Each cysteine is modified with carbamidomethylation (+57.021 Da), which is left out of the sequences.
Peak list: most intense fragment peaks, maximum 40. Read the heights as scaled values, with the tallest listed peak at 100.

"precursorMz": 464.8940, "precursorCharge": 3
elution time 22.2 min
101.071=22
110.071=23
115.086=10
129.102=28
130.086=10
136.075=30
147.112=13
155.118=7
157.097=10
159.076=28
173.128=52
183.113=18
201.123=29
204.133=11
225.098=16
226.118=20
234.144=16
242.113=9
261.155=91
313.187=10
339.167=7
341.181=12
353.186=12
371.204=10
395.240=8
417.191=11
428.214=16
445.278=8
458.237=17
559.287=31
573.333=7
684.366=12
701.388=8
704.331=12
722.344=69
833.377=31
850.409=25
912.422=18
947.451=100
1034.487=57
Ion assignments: 147.112 y_1 +K, 234.144 y_2 +S, 371.204 y_3 +H, 458.237 y_4 +S, 559.287 y_5 +T, 722.344 y_6 +Y, 850.409 y_7 +Q, 947.451 y_8 +P, 1034.487 y_9 +S, 159.076 b_2 +SA, 129.102 y_1-H2O, 130.086 y_1-NH3, 353.186 y_3-H2O, 704.331 y_6-H2O, 833.377 y_7-NH3, 417.191 y_7-NH3(2+), 242.113 b_3-H2O, 341.181 b_4-H2O, 428.214 b_5-H2O, 173.128 internal TV-CO, 183.113 internal TV-H2O, 201.123 internal TV, 225.098 internal SH, 226.118 internal PQ, 101.071 immonium Q, 110.071 immonium H, 136.075 immonium Y
Matches:
1. SATVSPQYTSHSK	good, 90%
Modifications: none
Calculated mass: 1391.6681 Da
Precursor error: -5.7 ppm
Explained intensity: 78%
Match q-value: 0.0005
Protein: Sorbin and SH3 domain containing 1 (Sorbs1, A0A5F8MPJ2)
Residues: 853-865
Residues whose order the peaks leave open: S1-A2, T3-V4

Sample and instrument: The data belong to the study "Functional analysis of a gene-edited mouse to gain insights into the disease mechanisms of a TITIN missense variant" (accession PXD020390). Derived from Mus musculus. Heart proteins fractionated into myofilament and cytoplasmic fractions; digestion on S-Trap 96-well plates following the manufacturer's protocol; LC-MS/MS on a Q Exactive. Recorded for this sample: material: heart. The proteins were cleaved with trypsin. Which instrument? Q Exactive.